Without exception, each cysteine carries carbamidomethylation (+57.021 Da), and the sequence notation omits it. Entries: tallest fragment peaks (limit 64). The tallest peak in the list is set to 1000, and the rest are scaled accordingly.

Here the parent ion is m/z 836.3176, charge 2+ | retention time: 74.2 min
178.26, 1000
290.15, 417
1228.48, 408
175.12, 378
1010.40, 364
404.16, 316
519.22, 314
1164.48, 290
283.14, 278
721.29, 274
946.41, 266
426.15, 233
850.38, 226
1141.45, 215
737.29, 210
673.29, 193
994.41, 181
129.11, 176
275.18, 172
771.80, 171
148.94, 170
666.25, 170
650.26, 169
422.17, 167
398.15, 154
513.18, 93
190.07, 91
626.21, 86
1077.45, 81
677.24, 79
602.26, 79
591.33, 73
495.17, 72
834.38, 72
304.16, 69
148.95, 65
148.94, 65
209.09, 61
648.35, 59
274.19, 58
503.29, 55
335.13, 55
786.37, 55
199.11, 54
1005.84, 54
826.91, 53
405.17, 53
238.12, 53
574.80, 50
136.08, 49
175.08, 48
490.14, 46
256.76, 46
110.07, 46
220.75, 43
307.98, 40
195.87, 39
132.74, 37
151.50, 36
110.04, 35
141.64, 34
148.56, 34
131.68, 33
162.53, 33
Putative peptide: EPGCSMCLAM(ox)NDDR (prob. 95%)
Mods: oxidation on M10; Monoisotopic mass: 1670.6157 Da; Mass error: +3.0 ppm; Explained intensity: 48%; Organism: Rhizobium etli; Observed mass: 1670.621 Da; Order taken from the database: P2-C4
Peaks accounted for: y1 175.12; a2 199.11; b2-H2O 209.09; y2 290.15; y3 405.17; b4-H2O 426.15; b5-H2O 513.18; y4 519.22; y5-CH4SO 602.26; y5 666.25; y6-CH4SO 673.29; y6 737.29; y13++ 771.80; y7-CH4SO 786.37; y7 850.38; y8-CH4SO 946.41; y8 1010.40; y9-CH4SO 1077.45; y9 1141.45; y10-CH4SO 1164.48; y10 1228.48

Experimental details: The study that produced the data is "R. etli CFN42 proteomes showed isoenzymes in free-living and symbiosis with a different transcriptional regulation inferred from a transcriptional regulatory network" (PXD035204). The specimen is from Rhizobium etli CFN 42. Comparative proteomics of Rhizobium etli CFN42 grown free-living for 6 h in ammonium-succinate minimal medium versus bacteroids isolated from Phaseolus vulgaris nodules at 18 days post-inoculation. Protein profiles were used to identify condition-specific isoenzymes and to infer transcriptional regulatory networks for each state. Conditions of this sample: strain: CFN42; material: bacteroids from root nodules; setting: symbiosis with Phaseolus vulgaris; time: 18 days post-inoculation. Protease: trypsin. Instrument = LTQ; fragmentation = HCD.